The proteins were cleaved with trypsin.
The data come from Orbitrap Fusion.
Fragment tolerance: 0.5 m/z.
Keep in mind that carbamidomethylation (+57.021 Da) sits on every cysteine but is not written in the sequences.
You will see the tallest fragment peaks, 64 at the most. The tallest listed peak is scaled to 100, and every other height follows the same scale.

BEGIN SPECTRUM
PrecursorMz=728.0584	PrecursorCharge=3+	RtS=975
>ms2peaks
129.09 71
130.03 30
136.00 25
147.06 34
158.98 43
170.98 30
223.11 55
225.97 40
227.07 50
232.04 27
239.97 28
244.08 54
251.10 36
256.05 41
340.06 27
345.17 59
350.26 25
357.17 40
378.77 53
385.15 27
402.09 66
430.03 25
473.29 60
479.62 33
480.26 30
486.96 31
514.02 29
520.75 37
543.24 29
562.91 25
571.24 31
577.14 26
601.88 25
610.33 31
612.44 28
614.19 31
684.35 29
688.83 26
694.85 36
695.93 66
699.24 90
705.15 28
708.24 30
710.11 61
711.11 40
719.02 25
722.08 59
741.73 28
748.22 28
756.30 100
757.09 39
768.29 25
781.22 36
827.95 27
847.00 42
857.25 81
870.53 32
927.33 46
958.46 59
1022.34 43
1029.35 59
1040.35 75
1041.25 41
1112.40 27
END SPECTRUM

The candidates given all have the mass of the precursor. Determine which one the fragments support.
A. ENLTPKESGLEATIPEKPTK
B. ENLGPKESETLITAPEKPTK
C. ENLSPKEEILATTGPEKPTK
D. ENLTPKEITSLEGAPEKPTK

(C)

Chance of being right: 0.99
Matched peaks: {"129.09": "y1-H2O", "147.06": "y1", "244.08": "b2", "340.06": "b3-NH3", "345.17": "y3", "350.26": "y6++", "357.17": "b3", "473.29": "y4", "520.75": "b9++", "562.91": "y11-H2O++", "577.14": "b10++", "699.24": "y6", "705.15": "b13-H2O++ or b13-NH3++", "722.08": "prec-H2O+++", "756.30": "y7", "857.25": "y8", "927.33": "b8", "958.46": "y9", "1029.35": "y10", "1040.35": "b9", "1041.25": "b9 13C"}